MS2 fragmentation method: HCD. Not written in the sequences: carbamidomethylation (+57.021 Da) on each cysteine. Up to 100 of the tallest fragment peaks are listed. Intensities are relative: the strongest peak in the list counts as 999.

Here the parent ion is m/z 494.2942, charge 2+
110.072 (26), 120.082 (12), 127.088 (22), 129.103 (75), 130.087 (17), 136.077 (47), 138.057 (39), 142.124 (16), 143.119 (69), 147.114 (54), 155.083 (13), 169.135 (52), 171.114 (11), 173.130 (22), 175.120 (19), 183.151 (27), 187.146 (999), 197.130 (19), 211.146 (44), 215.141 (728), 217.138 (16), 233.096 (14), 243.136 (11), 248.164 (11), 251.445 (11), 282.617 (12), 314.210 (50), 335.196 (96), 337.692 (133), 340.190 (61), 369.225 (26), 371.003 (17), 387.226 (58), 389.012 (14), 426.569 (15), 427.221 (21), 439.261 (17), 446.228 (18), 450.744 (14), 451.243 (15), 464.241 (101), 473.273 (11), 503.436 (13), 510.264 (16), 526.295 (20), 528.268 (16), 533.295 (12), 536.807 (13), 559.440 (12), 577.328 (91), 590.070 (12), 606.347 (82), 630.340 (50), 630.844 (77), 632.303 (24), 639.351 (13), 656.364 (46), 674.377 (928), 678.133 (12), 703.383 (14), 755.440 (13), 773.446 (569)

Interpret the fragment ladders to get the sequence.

Taking the precursor at m/z 494.2942 with its charge of 2+, we get a neutral mass of 986.574 Da.

y fragments, read from the C-terminus, starting with one water and one proton (19.018):
y1 147.114: +128.096 = K
y2 248.164: +101.050 = T
y3 335.196: +87.032 = S
y4 464.241: +129.045 = E
y5 577.328: +113.087 = L/I
y6 674.377: +97.049 = P
y7 773.446: +99.069 = V
MH+ minus the last y ion: 214.14 = a gap, perhaps L/I + T

Starting from a proton (1.007), the b series reads from the N-terminus:
b2 215.141: +214.134 = a gap, perhaps L/I + T
b3 314.210: +99.069 = V

So far the sequence reads [gap 214.134]VPLESTK, with masses in place of the unread parts. Each L may be isoleucine.

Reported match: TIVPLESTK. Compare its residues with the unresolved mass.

The gap of 214.134 is TI, calculated 214.132.
Calculated mass 986.565 Da; observed 986.574 Da.

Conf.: 0.99
What each peak is: 147.114: y1; 248.164: y2; 335.196: y3; 464.241: y4; 577.328: y5; 674.377: y6; 337.692: y6^2; 773.446: y7; 387.226: y7^2; 215.141: b2; 314.210: b3; 129.103: y1-18; 130.087: y1-17; 446.228: y4-18; 656.364: y6-18; 755.440: y7-18; 197.130: b2-18; 187.146: a2; 183.151: int. PL-28; 211.146: int. PL; 243.136: int. LE; 340.190: int. PLE; 427.221: int. PLES; 439.261: int. VPLE; 528.268: int. PLEST